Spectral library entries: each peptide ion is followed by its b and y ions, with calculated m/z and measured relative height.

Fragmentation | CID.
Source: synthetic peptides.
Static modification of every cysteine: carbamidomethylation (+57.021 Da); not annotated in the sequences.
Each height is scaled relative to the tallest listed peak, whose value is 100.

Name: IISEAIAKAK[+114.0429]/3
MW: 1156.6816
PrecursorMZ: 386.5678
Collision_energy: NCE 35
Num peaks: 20
227.18 35 b2
230.65 1 y3++
261.16 6 y1
266.17 2 y4++
314.21 7 b3
322.71 2 y5++
332.19 6 y2
358.23 16 y6++
413.76 3 b8++
422.75 2 y7++
443.25 4 b4
449.27 1 b9++
460.29 8 y3
466.26 100 y8++
514.29 14 b5
522.81 51 y9++
531.32 35 y4
627.37 2 b6
644.41 9 y5
715.45 12 y6

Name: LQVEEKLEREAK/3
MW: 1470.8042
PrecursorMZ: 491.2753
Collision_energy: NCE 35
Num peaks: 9
218.15 5 y2
242.15 10 b2
341.22 1 b3
437.26 3 y7++
501.78 4 y8++
566.30 12 y9++
615.84 100 y10++
627.84 11 b10++
679.87 13 y11++

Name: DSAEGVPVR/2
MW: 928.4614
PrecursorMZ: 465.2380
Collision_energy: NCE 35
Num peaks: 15
175.12 27 y1
203.07 5 b2
274.10 8 b3
328.69 1 y6++
364.21 15 y7++
371.24 100 y3
403.15 34 b4
407.72 8 y8++
460.17 8 b5
470.31 7 y4
527.33 55 y5
559.24 54 b6
656.29 27 b7
727.41 13 y7
755.36 7 b8

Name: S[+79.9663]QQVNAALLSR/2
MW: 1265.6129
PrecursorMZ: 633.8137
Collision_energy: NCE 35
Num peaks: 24
262.15 44 y2
280.18 1 y5++
296.06 9 b2
315.70 9 y6++
372.72 27 y7++
375.24 78 y3
422.26 4 y8++
424.12 26 b3
486.29 26 y9++
488.32 66 y4
523.19 60 b4
550.31 9 y10++
559.36 44 y5
630.39 1 y6
637.23 1 b5
708.27 11 b6
744.44 100 y7
779.31 10 b7
843.50 62 y8
892.39 17 b8
971.56 23 y9
1005.48 18 b9
1092.51 10 b10
1099.62 2 y10

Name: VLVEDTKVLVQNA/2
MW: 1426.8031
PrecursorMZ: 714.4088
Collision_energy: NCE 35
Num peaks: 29
204.10 2 y2
213.16 4 b2
312.23 7 b3
332.16 32 y3
431.22 38 y4
441.27 7 b4
442.76 2 b8++
494.28 2 y9++
499.30 2 b9++
544.31 15 y5
548.83 5 b10++
556.30 11 b5
558.80 3 y10++
608.33 22 y11++
612.86 16 b11++
643.38 27 y6
657.35 21 b6
664.87 4 y12++
669.89 77 b12++
771.47 10 y7
785.44 25 b7
872.52 14 y8
884.51 34 b8
987.55 15 y9
997.59 100 b9
1096.66 99 b10
1116.59 19 y10
1215.66 13 y11
1224.72 30 b11

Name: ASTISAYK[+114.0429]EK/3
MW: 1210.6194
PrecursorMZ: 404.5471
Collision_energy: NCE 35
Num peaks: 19
147.11 3 y1
159.08 16 b2
260.12 4 b3
276.16 18 y2
341.18 18 y4++
373.21 15 b4
376.70 6 y5++
420.22 24 y6++
460.24 7 b5
468.74 3 b8++
476.76 22 y7++
518.29 36 y3
527.28 100 y8++
531.28 12 b6
533.26 2 b9++
570.80 32 y9++
681.36 8 y4
752.39 3 y5
839.43 12 y6

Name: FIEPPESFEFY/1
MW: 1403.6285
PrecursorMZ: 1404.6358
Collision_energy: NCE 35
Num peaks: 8
713.35 2 b6
800.38 4 b7
918.39 3 y7
947.45 10 b8
1015.44 100 y8
1076.49 14 b9
1144.48 6 y9
1223.56 33 b10

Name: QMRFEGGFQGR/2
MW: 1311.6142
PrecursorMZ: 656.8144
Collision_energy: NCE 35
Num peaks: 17
346.66 11 b5++
416.21 16 b3
477.22 5 b8++
507.27 11 y4
527.26 21 y9++
541.25 16 b9++
563.28 11 b4
564.29 11 y5
592.79 21 y10++
621.31 100 y6
692.32 53 b5
750.35 26 y7
806.36 5 b7
897.42 42 y8
953.43 16 b8
1081.49 11 b9
1138.51 21 b10